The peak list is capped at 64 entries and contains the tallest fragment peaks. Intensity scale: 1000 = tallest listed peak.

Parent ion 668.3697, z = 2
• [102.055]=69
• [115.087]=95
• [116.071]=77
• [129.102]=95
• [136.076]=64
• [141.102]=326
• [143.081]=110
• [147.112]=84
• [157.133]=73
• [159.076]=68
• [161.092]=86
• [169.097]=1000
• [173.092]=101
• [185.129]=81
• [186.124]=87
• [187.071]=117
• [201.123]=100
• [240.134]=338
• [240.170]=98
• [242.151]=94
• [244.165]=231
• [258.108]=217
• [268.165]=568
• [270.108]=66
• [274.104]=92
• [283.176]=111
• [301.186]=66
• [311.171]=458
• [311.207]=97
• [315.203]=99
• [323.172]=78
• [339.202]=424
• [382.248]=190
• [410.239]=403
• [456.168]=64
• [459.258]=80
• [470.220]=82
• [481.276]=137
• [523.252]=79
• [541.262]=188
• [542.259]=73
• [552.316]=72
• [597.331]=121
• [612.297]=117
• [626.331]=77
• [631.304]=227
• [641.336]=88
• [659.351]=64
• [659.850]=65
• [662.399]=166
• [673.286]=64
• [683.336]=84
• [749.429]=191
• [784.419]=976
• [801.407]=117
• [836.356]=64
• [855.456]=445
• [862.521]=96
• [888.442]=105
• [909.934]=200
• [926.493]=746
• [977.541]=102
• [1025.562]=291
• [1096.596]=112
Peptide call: AAPAVAAPAATEAPK 99%
Calculated monoisotopic mass: 1334.7194 Da | Mass error: +4.1 ppm | Share of listed intensity explained: 69% | Backbone bonds with an ion: 9 of 14 | Residues the ladder does not order: P8-E12
Fragment assignments: 147.112: y1, 244.165: y2, 315.203: y3, 784.419: y8, 855.456: y9, 926.493: y10, 1025.562: y11, 1096.596: y12, 597.331: y13^2, 143.081: b2, 240.134: b3, 311.171: b4, 410.239: b5, 481.276: b6, 552.316: b7, 129.102: y1-18, 115.087: a2, 283.176: a4, 382.248: a5, 659.850: precursor-17^2, 141.102: int(AP-28), 169.097: int(AP), 173.092: int(AT), 242.151: int(AVA), 268.165: int(PAV), 339.202: int(APAV), 470.220: int(PAATE), 541.262: int(PAATEA), 102.055: imm(E)

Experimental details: The analysed material came from Homo sapiens. Experimental condition: method: Q Exactive, LC-MS/MS. MS2 fragmentation method: HCD.